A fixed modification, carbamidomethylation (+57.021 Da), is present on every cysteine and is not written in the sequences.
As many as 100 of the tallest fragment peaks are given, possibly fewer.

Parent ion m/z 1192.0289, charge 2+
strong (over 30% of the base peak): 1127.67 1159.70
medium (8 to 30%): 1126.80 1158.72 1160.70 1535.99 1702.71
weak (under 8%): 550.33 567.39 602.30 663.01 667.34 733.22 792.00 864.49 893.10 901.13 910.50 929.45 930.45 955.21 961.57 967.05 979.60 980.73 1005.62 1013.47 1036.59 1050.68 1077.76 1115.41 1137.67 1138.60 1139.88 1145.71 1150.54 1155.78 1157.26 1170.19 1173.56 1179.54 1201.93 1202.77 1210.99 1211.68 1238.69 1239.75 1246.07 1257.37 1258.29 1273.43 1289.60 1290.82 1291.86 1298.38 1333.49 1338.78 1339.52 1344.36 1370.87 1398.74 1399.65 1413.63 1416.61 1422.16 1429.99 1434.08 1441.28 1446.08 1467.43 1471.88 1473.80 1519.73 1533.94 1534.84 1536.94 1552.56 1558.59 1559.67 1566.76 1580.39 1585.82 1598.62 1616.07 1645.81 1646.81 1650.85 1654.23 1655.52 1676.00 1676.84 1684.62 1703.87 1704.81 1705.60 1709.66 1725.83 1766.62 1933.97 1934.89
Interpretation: SYLSMVGSCCTSAS[+27.9949]PTVCFLK
Probability: 0.90
Modifications: formylation on S14
Formula: C100H159N25O34S4
Mass error: +2.9 ppm
Bonds covered: 9 of 20
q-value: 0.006
Species: Homo sapiens
Precursor neutral mass: 2382.043 Da
Ions assigned: {"1127.67": "b10-H2O", "1702.71": "y15", "1137.67": "y10", "1050.68": "y9", "864.49": "y7", "979.60": "y8", "567.39": "y4", "1703.87": "y15+i", "961.57": "y8-H2O", "1138.60": "y10+i", "1238.69": "y11", "1645.81": "y14", "1145.71": "b10", "1519.73": "b14", "1398.74": "y12", "1598.62": "b15-H2O", "1646.81": "y14+i", "980.73": "y8+i", "550.33": "y4-NH3"}

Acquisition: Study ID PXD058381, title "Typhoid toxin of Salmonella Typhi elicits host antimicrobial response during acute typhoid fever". The origin of the sample is Homo sapiens. Conditions of this sample: material: blood plasma, immunodepleted of 14 abundant proteins. Protease for the digest: trypsin. The instrument in this experiment was LTQ Orbitrap Elite; ions were fragmented by CID. The fragment scans are low resolution (about ±0.5 m/z).